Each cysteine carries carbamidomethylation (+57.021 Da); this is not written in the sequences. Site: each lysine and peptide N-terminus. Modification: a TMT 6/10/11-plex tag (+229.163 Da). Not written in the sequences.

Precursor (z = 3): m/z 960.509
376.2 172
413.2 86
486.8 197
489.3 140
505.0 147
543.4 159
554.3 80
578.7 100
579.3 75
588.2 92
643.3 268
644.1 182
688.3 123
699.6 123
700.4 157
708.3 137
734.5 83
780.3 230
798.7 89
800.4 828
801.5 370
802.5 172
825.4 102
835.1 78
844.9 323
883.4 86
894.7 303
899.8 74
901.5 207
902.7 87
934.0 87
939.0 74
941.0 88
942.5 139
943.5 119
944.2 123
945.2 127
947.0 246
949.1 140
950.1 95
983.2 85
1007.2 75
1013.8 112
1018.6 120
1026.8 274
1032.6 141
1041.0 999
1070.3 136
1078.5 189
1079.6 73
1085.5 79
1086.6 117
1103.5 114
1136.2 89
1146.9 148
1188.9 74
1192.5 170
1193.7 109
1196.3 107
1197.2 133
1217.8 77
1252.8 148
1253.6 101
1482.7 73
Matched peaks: 376.2 = y1 | 413.2 = b5(2+) | 486.8 = b6(2+) | 489.3 = y2 | 543.4 = b7(2+) | 578.7 = b8(2+) | 588.2 = y3 | 643.3 = b9(2+) | 688.3 = b4 | 700.4 = b10(2+) | 800.4 = y5 | 801.5 = y5+i | 825.4 = b5 | 844.9 = b12(2+) | 901.5 = b13(2+) | 1041.0 = b15(2+) | 1078.5 = y7 | 1079.6 = y7+i | 1085.5 = b7 | 1146.9 = b17(2+) | 1192.5 = y8 | 1196.3 = b18(2+) | 1252.8 = b19(2+)
Match: MTLLHFLAELCENDYPDVLK, probability 99%
Theoretical neutral mass: 2878.5015 Da
Matched intensity: 51%
Bond coverage: 13 of 19
From protein: Protein diaphanous homolog 1 (DIAPH1, O60610)
Protein positions: 1017-1036
Organism: Homo sapiens
Order taken from the database: M1-L4, C11-E12, D14-Y15, P16-D17

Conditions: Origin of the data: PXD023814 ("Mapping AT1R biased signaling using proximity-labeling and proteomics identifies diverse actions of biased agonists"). Taxon: Homo sapiens. The study maps proteins near the angiotensin II type 1 receptor (AT1R) after stimulation with six ligands of different bias (full agonist, partial agonist, G protein-biased and beta-arrestin-biased agonists) at 90 s, 10 min and 60 min, using APEX peroxidase proximity labeling in receptor-overexpressing cells. Biotinylated proteins were enriched and quantified by multiplexed TMT proteomics, with four independent experiments per time point. Doxycycline-induced AT1R-APEX cells, biotin-phenol/H2O2 labeling, TCA precipitation, streptavidin enrichment, LysC/trypsin on-bead digestion, SL-TMT labeling and pooling, Sep-Pak C18; Orbitrap Fusion / Fusion Lumos LC-MS/MS. Sample conditions: material: cells (streptavidin-enriched proximity-labeled proteins); genotype: doxycycline-inducible AT1R-APEX overexpression; extract: biotin-streptavidin enrichment; method: TMT multiplexed labeling, Orbitrap. Proteins were cut into peptides with trypsin. Which fragmentation method? CID. The fragment scans are low resolution (about ±0.5 m/z).